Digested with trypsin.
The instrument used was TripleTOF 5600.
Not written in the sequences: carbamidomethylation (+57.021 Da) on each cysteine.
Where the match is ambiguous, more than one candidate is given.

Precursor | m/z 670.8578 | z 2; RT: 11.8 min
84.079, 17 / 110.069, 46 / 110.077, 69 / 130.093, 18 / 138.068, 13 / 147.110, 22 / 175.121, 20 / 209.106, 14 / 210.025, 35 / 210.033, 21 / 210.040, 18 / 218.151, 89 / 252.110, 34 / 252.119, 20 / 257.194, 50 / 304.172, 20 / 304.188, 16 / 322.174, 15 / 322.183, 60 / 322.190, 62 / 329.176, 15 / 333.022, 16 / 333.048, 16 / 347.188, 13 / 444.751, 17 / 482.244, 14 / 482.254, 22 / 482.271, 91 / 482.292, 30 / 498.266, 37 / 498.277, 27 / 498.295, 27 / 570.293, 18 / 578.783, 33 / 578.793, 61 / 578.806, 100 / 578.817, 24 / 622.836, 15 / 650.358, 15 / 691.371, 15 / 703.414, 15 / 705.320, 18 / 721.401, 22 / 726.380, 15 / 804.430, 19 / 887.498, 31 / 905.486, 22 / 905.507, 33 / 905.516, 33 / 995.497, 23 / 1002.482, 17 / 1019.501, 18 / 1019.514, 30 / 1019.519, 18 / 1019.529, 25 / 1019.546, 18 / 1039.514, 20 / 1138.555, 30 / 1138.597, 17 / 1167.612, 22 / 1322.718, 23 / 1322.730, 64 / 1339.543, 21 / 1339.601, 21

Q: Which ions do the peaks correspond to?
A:
147.110  y1
218.151  y2
347.188  y3
691.371  y7
905.486  y9
1019.529  y10
578.806  y11 2+
322.190  b3
650.358  b6
721.401  b7
329.176  y3-H2O
887.498  y9-H2O
1138.597  y11-H2O
570.293  y11-NH3 2+
304.172  b3-H2O
804.430  b8-H2O
110.069  imm. H

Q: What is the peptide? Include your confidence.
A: LAHNTLATTAEAK (99%)

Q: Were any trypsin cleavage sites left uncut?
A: No site was missed.

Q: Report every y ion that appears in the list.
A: y1, y2, y3, y7, y9, y10 and y11.